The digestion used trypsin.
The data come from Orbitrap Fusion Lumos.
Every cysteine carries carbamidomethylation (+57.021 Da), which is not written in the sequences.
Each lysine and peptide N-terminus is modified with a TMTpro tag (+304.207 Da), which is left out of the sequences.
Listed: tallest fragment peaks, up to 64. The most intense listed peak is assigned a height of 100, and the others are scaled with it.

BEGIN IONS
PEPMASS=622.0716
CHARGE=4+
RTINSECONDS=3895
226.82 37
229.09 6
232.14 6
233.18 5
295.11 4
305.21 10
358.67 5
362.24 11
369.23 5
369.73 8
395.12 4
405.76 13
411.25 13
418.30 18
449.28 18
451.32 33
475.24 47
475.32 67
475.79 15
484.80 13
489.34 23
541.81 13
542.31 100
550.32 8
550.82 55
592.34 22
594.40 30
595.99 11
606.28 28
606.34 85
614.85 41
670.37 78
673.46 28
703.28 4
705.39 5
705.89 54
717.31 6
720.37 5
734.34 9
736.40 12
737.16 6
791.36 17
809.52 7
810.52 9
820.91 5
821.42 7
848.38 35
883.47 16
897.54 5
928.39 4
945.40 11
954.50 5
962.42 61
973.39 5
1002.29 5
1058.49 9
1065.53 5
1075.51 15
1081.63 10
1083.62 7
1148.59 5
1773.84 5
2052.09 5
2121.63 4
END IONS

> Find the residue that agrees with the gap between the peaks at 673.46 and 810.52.
The gap amounts to 137.06; the matching residue is histidine (H) at residue mass 137.06.

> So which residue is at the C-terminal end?
R, arginine.

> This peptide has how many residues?
21 residues.

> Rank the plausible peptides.
1. LAIAHSADQQALNGGQMGWGR (very strong)

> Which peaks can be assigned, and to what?
* 229.09 = NGG internal
* 232.14 = y2
* 305.21 = intact tag
* 405.76 = b5²⁺
* 418.30 = b1
* 449.28 = b6²⁺
* 475.24 = y4
* 475.79 = b7-H2O²⁺
* 484.80 = b7²⁺
* 489.34 = b2
* 542.31 = b8²⁺
* 606.28 = y5
* 606.34 = b9²⁺
* 670.37 = b10²⁺
* 673.46 = b4
* 705.89 = b11²⁺
* 717.31 = y6-NH3
* 734.34 = y6
* 791.36 = y7
* 810.52 = b5
* 848.38 = y8
* 897.54 = b6
* 945.40 = y9-NH3
* 962.42 = y9
* 1058.49 = y10-NH3
* 1075.51 = y10
* 1083.62 = b8

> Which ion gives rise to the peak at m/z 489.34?
m/z 489.34 is labelled b2, which refers to the first 2 residues (LA), charge 1+.

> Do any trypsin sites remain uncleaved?
None.

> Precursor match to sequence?
A theoretical m/z of 622.0727 puts the error at -1.8 ppm.

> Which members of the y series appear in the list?
y2, y4, y5, y6, y7, y8, y9 and y10.